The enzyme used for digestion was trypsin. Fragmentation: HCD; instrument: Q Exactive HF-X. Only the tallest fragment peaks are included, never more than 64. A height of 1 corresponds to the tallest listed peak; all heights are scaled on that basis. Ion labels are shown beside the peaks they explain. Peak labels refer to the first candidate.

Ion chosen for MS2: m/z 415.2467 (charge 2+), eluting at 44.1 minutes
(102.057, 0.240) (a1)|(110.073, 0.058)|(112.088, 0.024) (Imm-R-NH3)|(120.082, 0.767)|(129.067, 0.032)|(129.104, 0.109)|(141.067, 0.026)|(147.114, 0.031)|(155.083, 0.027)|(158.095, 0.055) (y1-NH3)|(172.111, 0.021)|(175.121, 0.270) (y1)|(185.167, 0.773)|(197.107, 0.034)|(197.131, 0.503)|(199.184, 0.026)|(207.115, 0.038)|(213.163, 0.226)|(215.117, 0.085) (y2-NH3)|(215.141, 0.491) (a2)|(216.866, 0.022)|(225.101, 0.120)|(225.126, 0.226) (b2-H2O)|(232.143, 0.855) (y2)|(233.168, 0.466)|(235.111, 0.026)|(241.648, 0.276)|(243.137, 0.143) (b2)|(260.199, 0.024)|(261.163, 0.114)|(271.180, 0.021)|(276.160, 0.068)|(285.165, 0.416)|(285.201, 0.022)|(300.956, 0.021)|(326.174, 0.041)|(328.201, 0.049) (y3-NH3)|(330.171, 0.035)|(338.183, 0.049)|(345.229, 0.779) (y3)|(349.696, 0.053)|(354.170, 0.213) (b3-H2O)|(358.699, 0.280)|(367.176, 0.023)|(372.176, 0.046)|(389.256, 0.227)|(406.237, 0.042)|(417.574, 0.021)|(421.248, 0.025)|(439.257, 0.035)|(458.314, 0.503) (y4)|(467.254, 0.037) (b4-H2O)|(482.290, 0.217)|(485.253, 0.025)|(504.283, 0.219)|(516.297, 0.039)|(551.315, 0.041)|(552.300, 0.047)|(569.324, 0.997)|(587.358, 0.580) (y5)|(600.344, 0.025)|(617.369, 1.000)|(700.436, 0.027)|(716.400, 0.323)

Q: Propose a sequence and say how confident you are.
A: ELELIGR
Match probability: 99%

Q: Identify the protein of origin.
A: MFS transporter (KII88_00070, A0AB35FWF7, Leuconostoc gelidum), residues 67 to 73; it is shared, with other genes numbering 2.

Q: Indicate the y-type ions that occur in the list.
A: y1, y2, y3, y4 and y5.

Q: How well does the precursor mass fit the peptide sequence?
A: Theory gives m/z 415.2425; the error is then +10.0 ppm.